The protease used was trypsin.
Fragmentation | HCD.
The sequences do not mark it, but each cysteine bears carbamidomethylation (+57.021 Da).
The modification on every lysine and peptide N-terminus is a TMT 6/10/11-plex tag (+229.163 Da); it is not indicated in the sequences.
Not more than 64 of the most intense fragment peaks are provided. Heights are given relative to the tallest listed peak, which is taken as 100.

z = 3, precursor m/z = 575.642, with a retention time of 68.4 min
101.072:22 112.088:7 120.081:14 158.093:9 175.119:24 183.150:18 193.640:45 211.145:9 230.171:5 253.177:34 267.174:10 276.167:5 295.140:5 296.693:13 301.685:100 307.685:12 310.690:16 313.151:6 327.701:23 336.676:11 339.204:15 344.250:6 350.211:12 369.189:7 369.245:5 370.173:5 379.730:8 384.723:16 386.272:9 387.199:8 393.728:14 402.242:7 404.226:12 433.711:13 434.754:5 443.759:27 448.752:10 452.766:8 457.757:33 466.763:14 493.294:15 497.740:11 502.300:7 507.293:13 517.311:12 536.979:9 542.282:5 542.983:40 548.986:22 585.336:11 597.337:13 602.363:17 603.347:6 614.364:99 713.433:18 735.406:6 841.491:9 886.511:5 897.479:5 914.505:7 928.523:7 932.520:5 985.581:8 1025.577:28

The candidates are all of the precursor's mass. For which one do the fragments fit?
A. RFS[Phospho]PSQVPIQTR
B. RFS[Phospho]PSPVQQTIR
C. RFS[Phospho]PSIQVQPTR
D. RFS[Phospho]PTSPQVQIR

Answer: A
The counts of b and y ions that match are 13 for A, 8 for B, 8 for C and 6 for D.

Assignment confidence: 99%
Ions assigned: imm Q at 101.072, imm R-NH3 at 112.088, imm F at 120.081, y1-NH3+ at 158.093, y1+ at 175.119, internal-PI-CO at 183.150, b1++ at 193.640, internal-PI at 211.145, tag ion at 230.171, b2++ at 267.174, y2+ at 276.167, internal-PSQ-H2O at 295.140, b3-H3PO4++ at 301.685, y5++ at 307.685, internal-PSQ at 313.151, internal-PIQ at 339.204, b4-H3PO4++ at 350.211, b1+ at 386.272, y3-NH3+ at 387.199, b5-H3PO4++ at 393.728, y3+ at 404.226, b5-H2O++ at 433.711, b6-H3PO4++ at 457.757, b6-H2O++ at 497.740, b7-H3PO4++ at 507.293, y4+ at 517.311, prec-H3PO4+++ at 542.983, y5-NH3+ at 597.337, b3-H3PO4+ at 602.363, y5+ at 614.364, y6+ at 713.433, y7+ at 841.491, b6-H3PO4+ at 914.505, y8+ at 928.523, y9+ at 1025.577